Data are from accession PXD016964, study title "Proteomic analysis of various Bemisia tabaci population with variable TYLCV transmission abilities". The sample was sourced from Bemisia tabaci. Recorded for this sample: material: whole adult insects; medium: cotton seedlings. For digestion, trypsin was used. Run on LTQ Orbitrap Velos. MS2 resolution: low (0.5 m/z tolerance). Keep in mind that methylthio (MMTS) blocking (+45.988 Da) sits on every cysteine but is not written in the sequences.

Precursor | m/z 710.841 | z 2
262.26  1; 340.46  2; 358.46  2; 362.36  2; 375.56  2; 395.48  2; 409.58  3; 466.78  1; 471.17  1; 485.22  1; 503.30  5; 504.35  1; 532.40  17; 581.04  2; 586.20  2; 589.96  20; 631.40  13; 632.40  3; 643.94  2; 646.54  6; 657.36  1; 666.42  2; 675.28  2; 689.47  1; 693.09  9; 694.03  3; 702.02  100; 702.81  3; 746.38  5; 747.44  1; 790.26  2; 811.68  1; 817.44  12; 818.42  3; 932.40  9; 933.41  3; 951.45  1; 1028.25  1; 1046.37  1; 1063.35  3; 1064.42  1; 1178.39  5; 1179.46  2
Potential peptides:
1) EIDMDADKQLSR | 0.99
Modified residues: none
Matched intensity: 83%
Bonds covered: 8 of 11
From protein: peptidylprolyl isomerase (BEMITA_LOCUS383, A0A5J6KA92)
Position in protein: 149-160
Organism: Bemisia tabaci
Measured neutral mass: 1419.667 Da
Stretches of unproven order: Q9-R12
Annotation:
mz,ion
702.02,prec-H2O^2+
589.96,y10^2+
532.40,y9^2+
631.40,y5
817.44,y7
932.40,y8
646.54,y11^2+
746.38,y6
1178.39,y10
503.30,y4
933.41,y8 13C
1063.35,y9
632.40,y5 13C
818.42,y7 13C
790.26,b7
586.20,b5-H2O
1179.46,y10 13C
675.28,b6
747.44,y6 13C
1064.42,y9 13C
504.35,y4 13C